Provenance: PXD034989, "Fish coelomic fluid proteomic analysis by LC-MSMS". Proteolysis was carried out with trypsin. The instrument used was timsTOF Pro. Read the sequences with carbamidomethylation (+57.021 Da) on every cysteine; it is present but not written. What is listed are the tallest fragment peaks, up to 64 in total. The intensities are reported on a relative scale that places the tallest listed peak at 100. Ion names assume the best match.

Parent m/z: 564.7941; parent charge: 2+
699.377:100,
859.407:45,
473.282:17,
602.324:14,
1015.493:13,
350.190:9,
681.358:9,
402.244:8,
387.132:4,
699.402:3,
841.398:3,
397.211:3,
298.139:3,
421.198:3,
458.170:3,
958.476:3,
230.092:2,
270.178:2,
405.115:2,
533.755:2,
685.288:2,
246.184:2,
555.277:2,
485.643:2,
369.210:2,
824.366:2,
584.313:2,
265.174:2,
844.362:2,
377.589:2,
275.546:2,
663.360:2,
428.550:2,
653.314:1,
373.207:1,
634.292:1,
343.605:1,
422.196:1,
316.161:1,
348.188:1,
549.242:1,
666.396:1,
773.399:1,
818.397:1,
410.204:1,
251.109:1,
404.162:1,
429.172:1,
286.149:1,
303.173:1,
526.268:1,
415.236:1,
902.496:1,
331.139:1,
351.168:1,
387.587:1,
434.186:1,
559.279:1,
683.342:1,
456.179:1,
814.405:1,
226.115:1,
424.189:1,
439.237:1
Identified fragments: 270.178 -> b3; 286.149 -> y2-NH3; 298.139 -> PEA internal; 303.173 -> y2; 350.190 -> y6++; 387.132 -> CPE internal; 402.244 -> y3; 421.198 -> y7-H2O++; 458.170 -> CPEA internal; 473.282 -> y4; 584.313 -> y5-H2O; 602.324 -> y5; 681.358 -> y6-H2O; 699.377 -> y6; 841.398 -> y7-H2O; 859.407 -> y7; 958.476 -> y8; 1015.493 -> y9
Peptide: LGVCPEAVQR
Confidence: very high, 99%
Chemical formula: C47H81N15O15S
Calculated mass: 1127.5757 Da
Precursor error: -1.8 ppm
Share of listed intensity explained: 78%
Bonds covered: 8 of 9
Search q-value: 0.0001
Precursor neutral mass: 1127.574 Da
Order not fixed by the main ion series: Q9-R10